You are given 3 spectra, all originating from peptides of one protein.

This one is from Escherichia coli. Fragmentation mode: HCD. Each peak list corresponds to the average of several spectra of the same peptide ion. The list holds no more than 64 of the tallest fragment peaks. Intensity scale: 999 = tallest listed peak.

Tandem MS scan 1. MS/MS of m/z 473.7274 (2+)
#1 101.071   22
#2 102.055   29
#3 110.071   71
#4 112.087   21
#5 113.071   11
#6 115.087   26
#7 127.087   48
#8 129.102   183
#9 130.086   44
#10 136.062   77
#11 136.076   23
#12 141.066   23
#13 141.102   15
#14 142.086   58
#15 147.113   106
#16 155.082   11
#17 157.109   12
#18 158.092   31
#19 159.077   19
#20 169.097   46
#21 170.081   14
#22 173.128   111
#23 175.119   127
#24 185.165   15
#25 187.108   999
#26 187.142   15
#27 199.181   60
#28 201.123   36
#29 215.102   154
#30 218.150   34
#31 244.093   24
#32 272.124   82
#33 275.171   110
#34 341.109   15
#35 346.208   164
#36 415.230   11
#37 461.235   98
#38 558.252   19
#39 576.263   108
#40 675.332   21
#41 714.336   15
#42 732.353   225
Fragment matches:
129.10,y1-18
130.09,y1-17
147.11,y1
187.11,a2
201.12,y2-17
215.10,b2
218.15,y2
244.09,N(deam)AG internal
272.12,b3
275.17,y3
346.21,y4
461.24,y5
558.25,y6-18
576.26,y6
675.33,y7
714.34,y8-18
732.35,y8
Leading candidate: DVGVDN(deam)AGAK
ID confidence: high
Close rivals: none in contention

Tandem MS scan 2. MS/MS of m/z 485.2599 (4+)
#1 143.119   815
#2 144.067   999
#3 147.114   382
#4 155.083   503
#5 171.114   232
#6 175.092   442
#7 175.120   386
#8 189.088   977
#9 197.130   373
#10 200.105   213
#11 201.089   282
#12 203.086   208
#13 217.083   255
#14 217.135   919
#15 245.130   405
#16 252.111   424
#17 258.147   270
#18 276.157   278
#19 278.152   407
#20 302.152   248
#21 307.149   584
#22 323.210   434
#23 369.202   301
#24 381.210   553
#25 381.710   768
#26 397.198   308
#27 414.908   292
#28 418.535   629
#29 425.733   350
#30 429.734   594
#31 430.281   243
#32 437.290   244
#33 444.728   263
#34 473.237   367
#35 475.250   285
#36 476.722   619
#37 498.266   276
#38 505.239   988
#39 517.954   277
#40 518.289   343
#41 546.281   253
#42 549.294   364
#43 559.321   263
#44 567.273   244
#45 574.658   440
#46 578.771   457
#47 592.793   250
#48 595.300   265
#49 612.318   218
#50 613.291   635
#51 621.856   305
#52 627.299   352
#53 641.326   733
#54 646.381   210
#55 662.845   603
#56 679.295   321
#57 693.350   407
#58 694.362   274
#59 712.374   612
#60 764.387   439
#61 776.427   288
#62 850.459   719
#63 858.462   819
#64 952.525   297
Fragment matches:
147.11,y1
189.09,a2
217.08,b2
258.15,b5^2
276.16,y2
381.21,y6^2
429.73,y7^2
498.27,y8^2
517.95,y13^3
518.29,y4
574.66,y15^3
612.32,y10^2
646.38,y5
662.85,y11^2
712.37,y12^2
776.43,y13^2
858.46,y7
Leading candidate: DTGIKVTVEHPDKLEEK
ID confidence: high
Close rivals: none in contention

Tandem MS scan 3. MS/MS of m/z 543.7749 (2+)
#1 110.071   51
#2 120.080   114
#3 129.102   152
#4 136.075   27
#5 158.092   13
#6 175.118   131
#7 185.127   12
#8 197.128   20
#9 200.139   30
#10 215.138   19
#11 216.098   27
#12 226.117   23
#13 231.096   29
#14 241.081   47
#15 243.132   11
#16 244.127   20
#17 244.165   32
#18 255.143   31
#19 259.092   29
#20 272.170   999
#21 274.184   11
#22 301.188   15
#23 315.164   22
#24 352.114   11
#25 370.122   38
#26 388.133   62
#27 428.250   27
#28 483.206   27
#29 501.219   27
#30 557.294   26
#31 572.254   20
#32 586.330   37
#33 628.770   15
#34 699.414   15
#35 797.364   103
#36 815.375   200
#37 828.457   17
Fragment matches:
158.09,y1-17
175.12,y1
185.13,LA internal
200.14,AK internal
215.14,EL-28 internal
231.10,a2
241.08,b2-18
243.13,EL internal
244.13,KD internal
255.14,y2-17
259.09,b2
272.17,y2
315.16,AKD internal
370.12,b3-18
388.13,b3
428.25,LAKD internal
483.21,b4-18
501.22,b4
572.25,b5
586.33,y5
699.41,y6
797.36,b7-18
815.38,b7
828.46,y7
Leading candidate: EEELAKDPR
ID confidence: high
Close rivals: none in contention

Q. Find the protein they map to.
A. Maltose/maltodextrin-binding periplasmic protein (malE, P0AEX9).

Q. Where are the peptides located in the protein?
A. DTGIKVTVEHPDKLEEK (56-72), DVGVDNAGAK (206-215), EEELAKDPR (334-342).

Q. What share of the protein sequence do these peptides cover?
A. Together they cover 36 out of 396 residues (9%).